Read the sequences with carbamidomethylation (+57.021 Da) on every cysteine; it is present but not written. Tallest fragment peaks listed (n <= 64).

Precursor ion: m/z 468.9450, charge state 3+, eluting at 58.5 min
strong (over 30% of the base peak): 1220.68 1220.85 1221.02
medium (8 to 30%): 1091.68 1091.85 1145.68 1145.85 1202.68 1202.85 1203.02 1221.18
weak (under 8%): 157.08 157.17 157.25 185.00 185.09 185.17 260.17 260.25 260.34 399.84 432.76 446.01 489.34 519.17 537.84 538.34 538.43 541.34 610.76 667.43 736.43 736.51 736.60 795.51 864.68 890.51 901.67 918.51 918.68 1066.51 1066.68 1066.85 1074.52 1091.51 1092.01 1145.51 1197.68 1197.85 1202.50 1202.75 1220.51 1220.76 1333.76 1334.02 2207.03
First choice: AIENIKPHLELK
Certainty: 0.99
Mods: none
Elemental formula: C64H109N17O18
Calculated monoisotopic mass: 1403.8136 Da
Explained intensity: 40%
Bond coverage: 6 of 11
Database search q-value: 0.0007
Source protein: Small ribosomal subunit protein uS7 (rpsG, Q8VMU1)
Position in protein: 64-75
Measured neutral mass: 1403.813 Da
Annotated peaks: [(260.25, "y2"), (736.51, "y6"), (864.68, "y7"), (432.76, "y7++"), (1091.85, "y9"), (1220.85, "y10"), (610.76, "y10++"), (1334.02, "y11"), (667.43, "y11++"), (185.09, "b2"), (541.34, "b5"), (1145.68, "b10"), (1202.85, "y10-H2O"), (157.08, "a2")]

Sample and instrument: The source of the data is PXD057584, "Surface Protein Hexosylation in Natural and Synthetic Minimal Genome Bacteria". The study's record names Mycoplasmoides genitalium G37 and Mycoplasma mycoides subsp. capri str. GM12. The protein sample was treated with trypsin for digestion. Recorded on LTQ Orbitrap Velos Pro. Expect fragment mass errors of up to 0.5 m/z.